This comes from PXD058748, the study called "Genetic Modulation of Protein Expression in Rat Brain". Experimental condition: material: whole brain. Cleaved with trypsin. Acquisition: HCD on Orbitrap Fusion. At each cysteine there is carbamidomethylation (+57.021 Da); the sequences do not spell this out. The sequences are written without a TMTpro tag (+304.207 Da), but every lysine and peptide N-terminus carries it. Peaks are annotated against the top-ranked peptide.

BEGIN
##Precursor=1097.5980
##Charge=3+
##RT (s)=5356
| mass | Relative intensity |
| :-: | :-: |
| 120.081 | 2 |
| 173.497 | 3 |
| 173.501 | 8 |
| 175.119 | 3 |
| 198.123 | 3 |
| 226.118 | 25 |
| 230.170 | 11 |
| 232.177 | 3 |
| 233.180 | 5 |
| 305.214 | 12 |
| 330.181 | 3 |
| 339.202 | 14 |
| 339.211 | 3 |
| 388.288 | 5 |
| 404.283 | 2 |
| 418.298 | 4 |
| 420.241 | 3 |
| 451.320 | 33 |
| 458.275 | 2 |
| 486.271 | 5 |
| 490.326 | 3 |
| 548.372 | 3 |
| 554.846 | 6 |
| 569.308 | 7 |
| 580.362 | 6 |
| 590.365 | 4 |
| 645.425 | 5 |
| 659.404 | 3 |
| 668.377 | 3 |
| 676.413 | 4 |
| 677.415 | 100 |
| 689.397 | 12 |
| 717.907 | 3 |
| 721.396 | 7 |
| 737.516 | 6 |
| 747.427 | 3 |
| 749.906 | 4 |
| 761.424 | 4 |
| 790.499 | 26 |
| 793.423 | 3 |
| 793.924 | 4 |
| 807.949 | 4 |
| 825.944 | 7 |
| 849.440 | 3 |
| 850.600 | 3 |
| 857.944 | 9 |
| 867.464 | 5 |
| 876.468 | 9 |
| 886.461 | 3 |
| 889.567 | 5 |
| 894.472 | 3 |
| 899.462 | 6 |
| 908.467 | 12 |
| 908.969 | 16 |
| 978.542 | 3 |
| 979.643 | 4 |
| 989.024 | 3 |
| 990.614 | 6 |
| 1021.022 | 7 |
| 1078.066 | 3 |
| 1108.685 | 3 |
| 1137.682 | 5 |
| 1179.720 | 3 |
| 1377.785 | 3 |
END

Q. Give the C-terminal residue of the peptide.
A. That is lysine (K).

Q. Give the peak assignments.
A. 120.08 [immonium F], 198.12 [int(PQ-CO)], 226.12 [int(PQ)], 305.21 [whole tag], 339.20 [int(PQL)], 339.21 [y3++], 451.32 [y1+], 486.27 [int(PQLF)], 490.33 [b3++], 554.85 [b4++], 580.36 [y2+], 590.37 [b5++], 659.40 [y3-H2O+], 677.42 [y3+], 721.40 [b7++], 737.52 [b1+], 749.91 [b8++], 790.50 [y4+], 793.42 [b9++], 793.92 [b9++ iso1], 850.60 [b2+], 857.94 [b10++], 889.57 [y5+], 899.46 [b11-H2O++], 908.47 [b11++], 908.97 [b11++ iso1], 979.64 [b3+], 990.61 [y6+], 1021.02 [b13++], 1108.69 [b4+], 1137.68 [y7+], 1179.72 [b5+], 1377.79 [b7-CH4SO+]

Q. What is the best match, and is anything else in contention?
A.
* KIEEAM[Oxidation]DGSETPQLFTVLPEK - 90%